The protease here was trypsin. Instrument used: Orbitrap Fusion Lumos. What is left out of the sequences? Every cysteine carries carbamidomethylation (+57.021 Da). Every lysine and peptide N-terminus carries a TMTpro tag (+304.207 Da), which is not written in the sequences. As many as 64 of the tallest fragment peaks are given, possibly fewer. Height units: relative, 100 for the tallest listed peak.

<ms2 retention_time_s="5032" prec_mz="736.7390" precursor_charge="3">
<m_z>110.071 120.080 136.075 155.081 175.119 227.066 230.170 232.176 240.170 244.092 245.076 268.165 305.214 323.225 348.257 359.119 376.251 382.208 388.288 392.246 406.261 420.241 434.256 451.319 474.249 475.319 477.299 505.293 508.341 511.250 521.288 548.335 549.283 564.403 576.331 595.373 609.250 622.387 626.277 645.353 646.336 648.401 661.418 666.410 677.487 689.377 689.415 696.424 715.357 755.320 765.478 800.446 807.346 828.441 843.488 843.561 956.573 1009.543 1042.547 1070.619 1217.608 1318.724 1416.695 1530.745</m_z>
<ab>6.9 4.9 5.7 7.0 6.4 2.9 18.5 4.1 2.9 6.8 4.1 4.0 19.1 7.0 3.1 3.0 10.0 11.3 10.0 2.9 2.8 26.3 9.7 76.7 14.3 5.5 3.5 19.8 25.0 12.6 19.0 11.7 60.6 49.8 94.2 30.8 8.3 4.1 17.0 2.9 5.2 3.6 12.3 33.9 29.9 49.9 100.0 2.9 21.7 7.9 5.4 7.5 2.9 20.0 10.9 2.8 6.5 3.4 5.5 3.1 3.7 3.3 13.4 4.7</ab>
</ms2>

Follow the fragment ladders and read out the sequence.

Precursor m/z 736.7390 at 3+ works out to 2207.195 Da neutral mass.

For the y series, read from the C-terminus and start from water plus a proton (19.018):
y1 451.319: +432.301 = K(+304.21)
y2 508.341: +57.022 = G
y3 595.373: +87.032 = S
y4 666.410: +71.037 = A
y5 765.478: +99.068 = V
y7 1009.543: +244.065 = a gap consistent with D + E
End of the y ladder to MH+: 1198.66 = a gap, left open

Starting from a proton (1.007), the b series reads from the N-terminus:
b1 434.256: +433.249 = E with the terminal +304.21
b2 505.293: +71.037 = A
b3 576.331: +71.038 = A
b4 689.415: +113.084 = L/I
b6 843.488: +154.073 = a gap consistent with G + P
b7 956.573: +113.085 = L/I
b8 1070.619: +114.046 = N

The complement of y 1009.543 lies 129.05 from b 1070.619: E

What the steps support is EAAL{154.073}LNE{244.065}VASGK; they leave the rest open. Mass does not tell L from I, so L stands for either.

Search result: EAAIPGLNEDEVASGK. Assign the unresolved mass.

- PG: calculated 154.074, observed 154.073
- DE: calculated 244.070, observed 244.065
Total: 2207.193 Da calculated, 2207.195 Da from the precursor.

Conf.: 0.99
What each peak is:
  451.319 y1
  508.341 y2
  595.373 y3
  666.410 y4
  765.478 y5
  1009.543 y7
  434.256 b1
  505.293 b2
  576.331 b3
  689.415 b4
  843.488 b6
  956.573 b7
  1070.619 b8
  648.401 y4-H2O
  406.261 a1
  477.299 a2
  548.335 a3
  661.418 a4
  155.081 internal-PG
  227.066 internal-ED-H2O
  244.092 internal-NE
  245.076 internal-ED
  268.165 internal-IPG
  359.119 internal-NED
  382.208 internal-PGLN
  511.250 internal-PGLNE
  626.277 internal-PGLNED
  305.214 whole tag